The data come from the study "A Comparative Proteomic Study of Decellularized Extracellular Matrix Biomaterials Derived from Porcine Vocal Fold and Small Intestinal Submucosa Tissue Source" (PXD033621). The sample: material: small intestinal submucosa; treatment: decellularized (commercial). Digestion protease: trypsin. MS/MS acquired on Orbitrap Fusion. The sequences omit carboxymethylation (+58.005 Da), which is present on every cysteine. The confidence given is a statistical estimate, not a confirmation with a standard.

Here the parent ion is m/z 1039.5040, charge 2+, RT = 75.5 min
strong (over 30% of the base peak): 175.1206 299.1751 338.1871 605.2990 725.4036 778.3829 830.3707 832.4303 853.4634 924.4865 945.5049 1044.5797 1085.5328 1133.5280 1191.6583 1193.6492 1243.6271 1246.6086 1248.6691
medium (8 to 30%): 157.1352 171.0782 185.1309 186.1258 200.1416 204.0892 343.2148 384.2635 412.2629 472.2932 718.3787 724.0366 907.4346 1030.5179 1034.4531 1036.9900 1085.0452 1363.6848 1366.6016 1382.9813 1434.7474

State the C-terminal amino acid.
Lysine, symbol K.

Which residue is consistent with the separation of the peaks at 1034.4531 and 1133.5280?
A residue mass of 99.0684, that of valine (V), matches the observed gap of 99.0749.

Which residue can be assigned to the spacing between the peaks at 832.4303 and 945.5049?
The difference is 113.0746, which corresponds to leucine or isoleucine (L/I), residue mass 113.0841.

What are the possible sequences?
GKIDDDADGFVINLGQGTDK (confident)

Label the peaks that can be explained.
186.1258  b2
299.1751  int(LGQ)
605.2990  y6
718.3787  y7
830.3707  b8
832.4303  y8
945.5049  y9
1030.5179  precursor-18^2+
1034.4531  b10
1044.5797  y10
1133.5280  b11
1191.6583  y11
1246.6086  b12
1248.6691  y12
1363.6848  y13
1434.7474  y14